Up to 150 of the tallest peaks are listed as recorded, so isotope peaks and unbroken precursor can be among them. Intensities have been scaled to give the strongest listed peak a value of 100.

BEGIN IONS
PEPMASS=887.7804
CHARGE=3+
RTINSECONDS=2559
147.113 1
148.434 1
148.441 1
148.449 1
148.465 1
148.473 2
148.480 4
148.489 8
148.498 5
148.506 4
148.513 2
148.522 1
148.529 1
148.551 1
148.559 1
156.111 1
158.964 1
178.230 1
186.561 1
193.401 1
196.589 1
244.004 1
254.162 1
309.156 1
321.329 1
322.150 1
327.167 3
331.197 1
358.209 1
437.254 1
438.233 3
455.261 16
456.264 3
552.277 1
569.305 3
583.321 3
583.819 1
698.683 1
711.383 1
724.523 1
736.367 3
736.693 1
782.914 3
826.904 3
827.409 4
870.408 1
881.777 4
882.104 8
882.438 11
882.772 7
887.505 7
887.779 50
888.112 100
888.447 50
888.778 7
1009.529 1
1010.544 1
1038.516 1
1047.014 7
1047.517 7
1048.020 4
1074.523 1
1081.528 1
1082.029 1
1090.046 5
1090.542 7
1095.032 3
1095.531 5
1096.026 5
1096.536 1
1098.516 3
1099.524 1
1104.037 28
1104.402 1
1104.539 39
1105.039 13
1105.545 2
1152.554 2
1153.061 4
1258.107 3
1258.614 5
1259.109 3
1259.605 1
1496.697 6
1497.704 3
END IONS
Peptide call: RPNKQEESESPVDRPLTENPPNK (prob. 0.90)
Modifications: none | Chemical formula: C111H181N35O41 | Mass error: +1.5 ppm | Intensity explained: 86% | Bond coverage: 8 of 22 | Species: Mus musculus
Peak annotations: y1 147.113, b2 254.162, int. NPP 309.156, y3 358.209, y4-H2O 437.254, y4-NH3 438.233, y4 455.261, y4 isotope 456.264, y5-NH3 552.277, y5 569.305, y10^2+ 583.321, y10^2+ isotope 583.819, b6-NH3 736.367, b14^2+ 826.904, b14^2+ isotope 827.409, precursor-H2O^3+ 881.777, precursor-NH3^3+ 882.104, precursor-NH3^3+ isotope 882.438, precursor-NH3^3+ 2nd isotope 882.772, precursor^3+ 887.779, precursor^3+ isotope 888.112, precursor^3+ 2nd isotope 888.447, precursor^3+ 3rd isotope 888.778, y9 1009.529, b18^2+ 1047.014, b18^2+ isotope 1047.517, b18^2+ 2nd isotope 1048.020, y19-H2O^2+ 1074.523, b19-H2O^2+ 1095.032, b19-NH3^2+ 1095.531, b19-NH3^2+ isotope 1096.026, b19-NH3^2+ 2nd isotope 1096.536, b9 1098.516, b9 isotope 1099.524, b19^2+ 1104.037, b19^2+ isotope 1104.539, b19^2+ 2nd isotope 1105.039, b19^2+ 3rd isotope 1105.545, b20^2+ 1152.554, b20^2+ isotope 1153.061, b22^2+ 1258.107, b22^2+ isotope 1258.614, b22^2+ 2nd isotope 1259.109, b22^2+ 3rd isotope 1259.605, b13 1496.697, b13 isotope 1497.704

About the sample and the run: Sample species: Mus musculus. Experimental condition: strain: TSGFP trophoblast stem cell line; material: trophoblast stem cells; genotype: Tbl1x-3xFlag overexpression; treatment: PD0325901; dose: 3 µM; extract: anti-FLAG co-immunoprecipitation of nuclear extract, on-bead digest; method: Orbitrap Fusion Lumos. The protease used was trypsin. Fragmented using HCD.